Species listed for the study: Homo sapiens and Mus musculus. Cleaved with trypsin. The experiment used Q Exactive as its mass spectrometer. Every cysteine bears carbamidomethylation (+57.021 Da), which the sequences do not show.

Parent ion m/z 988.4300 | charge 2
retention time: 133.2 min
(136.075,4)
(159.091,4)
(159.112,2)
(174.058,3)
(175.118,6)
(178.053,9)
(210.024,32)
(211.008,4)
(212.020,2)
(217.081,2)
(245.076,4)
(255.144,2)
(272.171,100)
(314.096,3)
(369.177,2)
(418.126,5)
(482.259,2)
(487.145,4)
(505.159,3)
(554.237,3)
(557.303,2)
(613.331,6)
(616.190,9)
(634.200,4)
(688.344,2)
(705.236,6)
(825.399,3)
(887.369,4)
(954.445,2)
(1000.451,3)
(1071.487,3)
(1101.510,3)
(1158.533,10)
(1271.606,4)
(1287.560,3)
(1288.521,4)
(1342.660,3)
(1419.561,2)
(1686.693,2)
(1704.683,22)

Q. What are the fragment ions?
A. 272.17: y2, 1704.68: b15, 1158.53: y10, 616.19: b5-H2O, 175.12: y1, 705.24: b6, 418.13: b3, 634.20: b5, 487.15: b4-H2O, 1288.52: b11, 1271.61: y11, 245.08: internal ED, 825.40: y7, 505.16: b4, 1342.66: y12, 1101.51: y9, 174.06: b1, 1419.56: b12, 954.45: y8, 255.14: y2-NH3, 688.34: y6, 217.08: internal SE, 557.30: y5

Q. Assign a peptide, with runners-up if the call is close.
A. (ac)-MEDSEALGFEHMGLDPR [99%]

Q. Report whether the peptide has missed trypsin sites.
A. The peptide contains none.